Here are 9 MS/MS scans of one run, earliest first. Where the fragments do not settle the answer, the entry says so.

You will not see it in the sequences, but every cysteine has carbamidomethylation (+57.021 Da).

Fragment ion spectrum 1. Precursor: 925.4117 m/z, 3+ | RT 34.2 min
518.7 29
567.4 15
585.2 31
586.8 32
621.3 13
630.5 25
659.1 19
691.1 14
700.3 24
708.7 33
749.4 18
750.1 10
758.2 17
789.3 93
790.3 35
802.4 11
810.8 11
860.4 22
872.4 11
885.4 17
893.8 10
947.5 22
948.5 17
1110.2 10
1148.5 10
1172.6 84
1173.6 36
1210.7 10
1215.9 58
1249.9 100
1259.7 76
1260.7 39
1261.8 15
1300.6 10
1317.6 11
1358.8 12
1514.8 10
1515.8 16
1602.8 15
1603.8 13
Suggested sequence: QSEPNSMDKN(deam)GQVVSPQSAPACAENK
Chance of being right: 0.70
Runners-up: QSEPN(deam)SMDKNGQVVSPQSAPACAENK, probability 0.05; QSEPNSMDKNGQ(deam)VVSPQSAPACAENK, probability 0.05
Assignments under the best match: 789.3: y7, 1172.6: y11, 1259.7: y12, 1215.9: y23++, 1260.7: y12 13C, 1173.6: y11 13C, 790.3: y7 13C, 708.7: b13++, 586.8: y11++, 630.5: y12++, 860.4: y8, 947.5: y9, 749.4: b14-H2O++, 1515.8: b14, 1602.8: b15, 1603.8: b15 13C, 621.3: y5, 1358.8: y13, 810.8: y23+++, 872.4: b8-NH3, 1317.6: b12, 1300.6: b12-NH3, 1148.5: b22-H2O++, 1110.2: y21++

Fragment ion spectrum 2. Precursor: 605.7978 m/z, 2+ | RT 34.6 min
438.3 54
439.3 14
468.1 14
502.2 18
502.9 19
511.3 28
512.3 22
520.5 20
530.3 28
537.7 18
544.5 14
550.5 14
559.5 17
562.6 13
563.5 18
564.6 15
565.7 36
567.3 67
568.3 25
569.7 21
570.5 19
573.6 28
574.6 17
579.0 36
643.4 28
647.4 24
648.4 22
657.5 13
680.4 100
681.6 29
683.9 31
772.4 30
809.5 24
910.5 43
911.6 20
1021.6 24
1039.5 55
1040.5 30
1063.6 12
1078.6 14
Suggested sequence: AVETELEYQK as its M+1 isotope
Chance of being right: 0.90
PTMs: none
Explained intensity: 53%
Bond coverage: 7 of 9
Order not fixed by the main ion series: A1-V2, Y8-Q9
Assignments: 680.4: y5, 567.3: y4, 1039.5: y8, 438.3: y3, 910.5: y7, 772.4: b7, 1040.5: y8 13C, 530.3: b5, 643.4: b6, 568.3: y4 13C, 809.5: y6, 1021.6: y8-H2O, 911.6: y7 13C, 520.5: y8++, 439.3: y3 13C, 1063.6: b9

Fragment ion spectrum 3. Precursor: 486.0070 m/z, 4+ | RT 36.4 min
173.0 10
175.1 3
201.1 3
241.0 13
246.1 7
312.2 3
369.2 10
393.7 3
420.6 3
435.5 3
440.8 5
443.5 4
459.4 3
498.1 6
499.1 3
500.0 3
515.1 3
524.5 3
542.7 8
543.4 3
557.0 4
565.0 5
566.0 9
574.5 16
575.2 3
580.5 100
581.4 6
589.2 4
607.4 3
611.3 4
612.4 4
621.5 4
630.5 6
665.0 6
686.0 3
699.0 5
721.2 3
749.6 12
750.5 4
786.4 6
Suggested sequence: SILKTHFEKEDLEGHR as its M+2 isotope
Chance of being right: 0.99
PTMs: none
Explained intensity: 63%
Bond coverage: 10 of 15
Order not fixed by the main ion series: S1-I2, L3-K4, H6-F7, E8-E10
Assignments: 580.5: y14+++, 574.5: y14-H2O+++, 749.6: y12++, 173.0: a2, 369.2: y3, 542.7: b9++ or y13+++, 498.1: y4, 665.0: b11++, 699.0: y11++, 611.3: y5, 557.0: y9++, 607.4: b10++, 201.1: b2, 312.2: y2, 175.1: y1

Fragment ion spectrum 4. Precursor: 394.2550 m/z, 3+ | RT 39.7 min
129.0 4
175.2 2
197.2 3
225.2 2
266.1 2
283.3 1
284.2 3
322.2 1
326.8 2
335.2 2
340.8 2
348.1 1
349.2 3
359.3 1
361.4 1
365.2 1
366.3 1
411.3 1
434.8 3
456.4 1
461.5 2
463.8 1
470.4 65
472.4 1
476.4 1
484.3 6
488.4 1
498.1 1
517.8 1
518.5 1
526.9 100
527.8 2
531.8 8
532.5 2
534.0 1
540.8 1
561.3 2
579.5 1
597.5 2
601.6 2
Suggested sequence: KLAN(deam)RIPIVR
Chance of being right: 0.98
PTMs: deamidation on N4
Explained intensity: 74%
Bond coverage: 4 of 9
Organism: Mus musculus
Order not fixed by the main ion series: N4-I6, P7-R10
Assignments: 526.9: y9++, 470.4: y8++, 484.3: y4, 434.8: y7++, 349.2: b6++, 225.2: b2-NH3

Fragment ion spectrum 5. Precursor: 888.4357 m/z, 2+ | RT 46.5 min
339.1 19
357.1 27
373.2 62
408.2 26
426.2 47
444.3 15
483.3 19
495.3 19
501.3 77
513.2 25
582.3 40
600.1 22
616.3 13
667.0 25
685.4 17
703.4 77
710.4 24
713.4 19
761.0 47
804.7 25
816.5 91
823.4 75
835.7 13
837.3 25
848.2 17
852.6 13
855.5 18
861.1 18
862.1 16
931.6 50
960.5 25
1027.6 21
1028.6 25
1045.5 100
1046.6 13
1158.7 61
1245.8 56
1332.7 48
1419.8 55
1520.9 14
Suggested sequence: (fo)-NLTSSSLNDISDKPEK
Chance of being right: 0.90
PTMs: formylation on the N-terminus
Explained intensity: 77%
Bond coverage: 12 of 15
Order not fixed by the main ion series: N1-L2, P14-K16
Assignments: 1045.5: y9, 816.5: y7, 501.3: y4, 703.4: y6, 373.2: y3, 1158.7: y10, 1245.8: y11, 1419.8: y13, 931.6: y8, 1332.7: y12, 426.2: b4-H2O, 761.0: y14++, 357.1: b3, 1028.6: y9-NH3, 667.0: y12++, 960.5: b9, 513.2: b5-H2O, 710.4: y13++, 1027.6: y9-H2O, 713.4: b7-H2O, 483.3: y4-H2O, 339.1: b3-H2O, 685.4: y6-H2O, 444.3: b4, 1520.9: y14, 1046.6: y9 13C, 616.3: y5

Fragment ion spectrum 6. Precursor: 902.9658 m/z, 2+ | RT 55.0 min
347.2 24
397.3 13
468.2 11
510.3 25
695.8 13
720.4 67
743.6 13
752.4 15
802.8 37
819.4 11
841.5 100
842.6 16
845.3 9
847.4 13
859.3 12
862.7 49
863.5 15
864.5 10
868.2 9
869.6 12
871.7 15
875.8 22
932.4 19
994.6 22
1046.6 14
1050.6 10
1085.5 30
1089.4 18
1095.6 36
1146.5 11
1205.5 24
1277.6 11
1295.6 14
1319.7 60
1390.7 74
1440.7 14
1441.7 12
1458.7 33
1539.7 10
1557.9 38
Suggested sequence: none found

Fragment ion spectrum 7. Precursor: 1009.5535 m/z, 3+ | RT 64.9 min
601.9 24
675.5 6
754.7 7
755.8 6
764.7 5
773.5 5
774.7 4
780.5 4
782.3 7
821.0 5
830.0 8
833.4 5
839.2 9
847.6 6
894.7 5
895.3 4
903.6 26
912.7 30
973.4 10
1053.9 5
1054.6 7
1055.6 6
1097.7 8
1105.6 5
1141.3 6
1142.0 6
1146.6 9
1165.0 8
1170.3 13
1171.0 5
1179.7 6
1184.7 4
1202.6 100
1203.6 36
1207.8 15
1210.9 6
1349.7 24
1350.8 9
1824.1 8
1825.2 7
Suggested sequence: no reliable match

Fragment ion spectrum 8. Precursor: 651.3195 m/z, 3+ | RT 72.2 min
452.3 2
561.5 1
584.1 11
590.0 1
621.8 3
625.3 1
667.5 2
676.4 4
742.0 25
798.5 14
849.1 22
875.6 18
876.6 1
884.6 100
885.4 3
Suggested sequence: AIATLMS(fo)DEVFHDIAYK
Chance of being right: 0.35
Assignments: 884.6: y15++, 742.0: y12++, 849.1: y14++, 875.6: y15-H2O++ or y7-H2O, 798.5: y13++, 584.1: y15-H2O+++, 676.4: y11++, 667.5: y11-H2O++, 452.3: b5-H2O

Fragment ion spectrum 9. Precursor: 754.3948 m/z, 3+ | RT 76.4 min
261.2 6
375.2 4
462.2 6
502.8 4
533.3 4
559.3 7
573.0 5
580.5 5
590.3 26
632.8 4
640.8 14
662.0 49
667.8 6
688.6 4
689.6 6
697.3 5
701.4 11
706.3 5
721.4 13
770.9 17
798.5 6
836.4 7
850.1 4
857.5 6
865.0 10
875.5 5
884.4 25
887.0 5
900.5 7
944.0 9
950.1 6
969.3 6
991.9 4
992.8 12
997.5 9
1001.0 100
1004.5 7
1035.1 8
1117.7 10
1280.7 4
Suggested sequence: FIPMPVLYGVFLYMGASS(fo)LK
Chance of being right: 0.80
Runners-up: FIPMPVLYGVFLYMGAS(fo)SLK, probability 0.10
Assignments under the best match: 1001.0: y18++, 590.3: y6, 884.4: y8, 770.9: b13++, 721.4: y7, 992.8: b18-H2O++ or y18-NH3++, 1117.7: b10, 865.0: b15++, 997.5: y9, 559.3: b10++, 836.4: b14++, 900.5: b16++, 462.2: y4, 689.6: b12++, 261.2: b2, 798.5: b7, 573.0: y10++, 887.0: y16++, 632.8: b11++, 533.3: y5, 375.2: y3

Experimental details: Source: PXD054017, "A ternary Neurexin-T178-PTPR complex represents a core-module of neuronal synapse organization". Species listed for the study: Mus musculus and Rattus norvegicus. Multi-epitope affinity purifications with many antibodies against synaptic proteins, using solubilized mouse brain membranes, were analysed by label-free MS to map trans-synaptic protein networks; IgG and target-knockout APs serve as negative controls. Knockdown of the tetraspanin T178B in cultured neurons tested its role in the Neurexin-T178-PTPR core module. Conditions of this sample: material: brain membrane fraction; treatment: affinity purification with anti-TAFA2; method: Orbitrap Elite, CID top10. Proteins were cut into peptides with trypsin. Fragmentation was carried out by CID. Fragment tolerance: 0.5 m/z.